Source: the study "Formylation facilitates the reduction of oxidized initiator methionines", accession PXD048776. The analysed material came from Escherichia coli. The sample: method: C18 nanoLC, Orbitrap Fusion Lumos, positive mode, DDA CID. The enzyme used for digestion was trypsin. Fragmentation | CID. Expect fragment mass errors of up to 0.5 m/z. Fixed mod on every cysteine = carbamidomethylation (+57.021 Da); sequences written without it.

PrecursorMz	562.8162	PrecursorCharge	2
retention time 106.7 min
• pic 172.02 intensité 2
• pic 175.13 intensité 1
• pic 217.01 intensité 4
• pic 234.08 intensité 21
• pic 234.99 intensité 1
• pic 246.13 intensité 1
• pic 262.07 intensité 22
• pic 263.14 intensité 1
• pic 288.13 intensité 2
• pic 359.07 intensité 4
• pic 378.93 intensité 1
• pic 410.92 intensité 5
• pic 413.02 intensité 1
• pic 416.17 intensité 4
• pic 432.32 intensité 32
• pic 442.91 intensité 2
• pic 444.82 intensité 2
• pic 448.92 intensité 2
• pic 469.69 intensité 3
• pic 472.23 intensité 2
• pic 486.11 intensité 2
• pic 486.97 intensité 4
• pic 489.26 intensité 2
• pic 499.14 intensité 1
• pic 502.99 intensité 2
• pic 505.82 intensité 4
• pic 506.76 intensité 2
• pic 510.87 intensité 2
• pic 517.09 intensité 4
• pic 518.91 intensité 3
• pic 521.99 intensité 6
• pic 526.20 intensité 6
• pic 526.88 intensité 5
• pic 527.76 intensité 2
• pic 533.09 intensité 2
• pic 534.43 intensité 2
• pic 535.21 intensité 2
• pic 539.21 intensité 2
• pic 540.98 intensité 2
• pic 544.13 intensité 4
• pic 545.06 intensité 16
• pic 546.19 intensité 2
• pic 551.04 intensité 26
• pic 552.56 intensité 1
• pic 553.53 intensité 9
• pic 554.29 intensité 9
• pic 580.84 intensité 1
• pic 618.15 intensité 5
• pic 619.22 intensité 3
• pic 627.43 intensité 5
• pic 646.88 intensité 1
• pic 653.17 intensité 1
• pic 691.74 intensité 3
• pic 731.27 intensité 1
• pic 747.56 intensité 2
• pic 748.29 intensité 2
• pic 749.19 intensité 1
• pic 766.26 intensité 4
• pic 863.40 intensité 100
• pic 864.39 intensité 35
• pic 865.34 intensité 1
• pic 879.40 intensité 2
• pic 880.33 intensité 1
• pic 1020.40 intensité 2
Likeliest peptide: NFPFFLIAR, probability 0.99
Chemical formula: C57H81N13O11
Mass error: -0.0 ppm
Backbone bonds with an ion: 3 of 8
Protein: Lactaldehyde dehydrogenase (aldA, P25553)
Protein positions: 153-161
Protein's organism: Escherichia coli
Peptide ends: one end was not made by the enzyme
Order taken from the database: P3-I7, A8-R9
What each peak is: 863.40 y7, 432.32 y7^2, 505.82 y8^2, 262.07 b2, 879.40 b7, 234.08 a2, 553.53 precursor-H2O^2, 864.39 y7 13C